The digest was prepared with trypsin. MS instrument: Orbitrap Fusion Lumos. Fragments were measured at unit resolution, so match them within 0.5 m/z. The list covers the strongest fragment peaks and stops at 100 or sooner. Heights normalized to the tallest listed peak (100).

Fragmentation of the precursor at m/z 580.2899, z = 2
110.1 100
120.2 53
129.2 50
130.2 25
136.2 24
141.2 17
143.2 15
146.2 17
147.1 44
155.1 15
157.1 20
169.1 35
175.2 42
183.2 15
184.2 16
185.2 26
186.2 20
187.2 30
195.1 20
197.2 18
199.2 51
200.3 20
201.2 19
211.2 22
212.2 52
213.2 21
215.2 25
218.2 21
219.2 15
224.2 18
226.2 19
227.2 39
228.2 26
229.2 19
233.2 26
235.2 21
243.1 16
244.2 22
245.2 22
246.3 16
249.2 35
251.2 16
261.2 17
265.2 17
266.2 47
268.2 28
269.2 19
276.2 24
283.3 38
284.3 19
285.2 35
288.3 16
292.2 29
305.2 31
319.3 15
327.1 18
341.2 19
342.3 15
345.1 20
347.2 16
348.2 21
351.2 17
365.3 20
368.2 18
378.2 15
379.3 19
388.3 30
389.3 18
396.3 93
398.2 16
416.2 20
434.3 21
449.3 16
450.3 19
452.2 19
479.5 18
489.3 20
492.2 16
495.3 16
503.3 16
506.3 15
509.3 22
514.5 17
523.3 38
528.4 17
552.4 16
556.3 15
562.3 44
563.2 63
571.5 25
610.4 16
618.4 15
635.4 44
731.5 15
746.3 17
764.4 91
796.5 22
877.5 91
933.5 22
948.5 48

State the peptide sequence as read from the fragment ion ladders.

Neutral precursor mass: 1158.565 Da, from m/z 580.2899 at charge 2+.

y ions read from the C-terminal end; the starting point is water plus a proton (19.018):
y1 175.2: +156.2 = R
y2 288.3: +113.1 = L/I
y? 506.3: +218.0 = a gap, perhaps A + F, or A + M(+15.99), or M + S
y? 635.4: +129.1 = E
y? 764.4: +129.0 = E
y? 877.5: +113.1 = L/I
y? 948.5: +71.0 = A
Last y ion to whole peptide (MH+): 211.1 = a gap, perhaps N + P

We read the b series from the N-terminus, starting from a proton (1.007):
b2 212.2: +211.2 = a gap, perhaps N + P
b3 283.3: +71.1 = A
b4 396.3: +113.0 = L/I

Combined: [211.2]ALEE[218.0]LR. These steps give only the mass of each gap. Read L as L or I.

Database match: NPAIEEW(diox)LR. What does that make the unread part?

NP accounts for the 211.2 gap (calc. 211.096).
W(diox) accounts for the 218.0 gap (calc. 218.069).
Total: 1158.567 Da calculated, 1158.565 Da from the precursor.

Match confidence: 0.90
Fragment matches: 157.1 -> y1-H2O, 175.2 -> y1, 184.2 -> a2, 195.1 -> b2-NH3, 212.2 -> b2, 265.2 -> b3-H2O, 266.2 -> b3-NH3, 283.3 -> b3, 288.3 -> y2, 396.3 -> b4, 489.3 -> y3-NH3, 506.3 -> y3, 523.3 -> y8 2+, 571.5 -> precursor-H2O 2+, 635.4 -> y4, 764.4 -> y5, 877.5 -> y6, 948.5 -> y7